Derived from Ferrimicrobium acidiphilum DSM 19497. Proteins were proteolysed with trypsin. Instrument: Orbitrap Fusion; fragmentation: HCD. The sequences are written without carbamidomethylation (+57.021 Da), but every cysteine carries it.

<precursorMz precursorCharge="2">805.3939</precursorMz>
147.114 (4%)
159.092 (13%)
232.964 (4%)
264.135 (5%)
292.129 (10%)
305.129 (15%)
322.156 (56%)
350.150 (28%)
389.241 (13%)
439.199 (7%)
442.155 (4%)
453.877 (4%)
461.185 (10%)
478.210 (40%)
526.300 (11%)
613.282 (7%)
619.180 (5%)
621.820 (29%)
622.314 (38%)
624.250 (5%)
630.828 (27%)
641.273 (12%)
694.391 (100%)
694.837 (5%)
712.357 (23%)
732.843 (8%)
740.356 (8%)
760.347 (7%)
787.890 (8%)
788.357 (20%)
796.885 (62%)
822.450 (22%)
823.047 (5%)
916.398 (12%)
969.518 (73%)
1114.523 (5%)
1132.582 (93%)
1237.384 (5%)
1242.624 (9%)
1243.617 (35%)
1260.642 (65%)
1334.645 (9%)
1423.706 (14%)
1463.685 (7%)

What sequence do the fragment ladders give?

The precursor sits at m/z 805.3939 with charge 2+, so the neutral mass is 1608.773 Da.

Take water plus a proton (19.018) as the start and read the y series from the C-terminus:
y1 147.114: +128.096 = K
y3 389.241: +242.127 = a mass that would fit E + L/I, or K + N
y4 526.300: +137.059 = H
y6 694.391: +168.091 = a mass that would fit A + P
y7 822.450: +128.059 = Q
y8 969.518: +147.068 = F
y9 1132.582: +163.064 = Y
y10 1260.642: +128.060 = Q
y11 1423.706: +163.064 = Y
What is left from the last y ion to MH+: 186.07 = W

b ladder, read from the N-terminal end, beginning with a proton (1.007):
b2 350.150: +349.143 = a mass that would fit W + Y
b3 478.210: +128.060 = Q
b4 641.273: +163.063 = Y
b6 916.398: +275.125 = a mass that would fit F + Q, or K + M(+15.99)
b(n) 1334.645: +418.247 = a gap, left open
b(n) 1463.685: +129.040 = E
The last b ion falls 128.08 short of MH+ minus water, which corresponds to K

Between the cleavages of b 1334.645 and y 389.241, by the precursor mass: 113.10 = L/I

Result: WYQYFQ{168.091}HLEK, incomplete where a mass is shown. L = Leu or Ile.

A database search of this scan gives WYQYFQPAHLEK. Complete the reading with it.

The gap of 168.091 is PA, calculated 168.090.
Peptide mass: 1608.773 Da (calculated).

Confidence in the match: 99%
Fragment annotation:
mz,ion
147.114,y1
389.241,y3
526.300,y4
694.391,y6
822.450,y7
969.518,y8
1132.582,y9
1260.642,y10
630.828,y10^2
1423.706,y11
712.357,y11^2
350.150,b2
478.210,b3
641.273,b4
916.398,b6
1334.645,b10
1463.685,b11
1242.624,y10-H2O
1243.617,y10-NH3
621.820,y10-H2O^2
622.314,y10-NH3^2
461.185,b3-NH3
624.250,b4-NH3
322.156,a2
613.282,a4
796.885,prec-NH3^2
264.135,YQ-CO internal
292.129,YQ internal
439.199,QYF internal
159.092,immonium W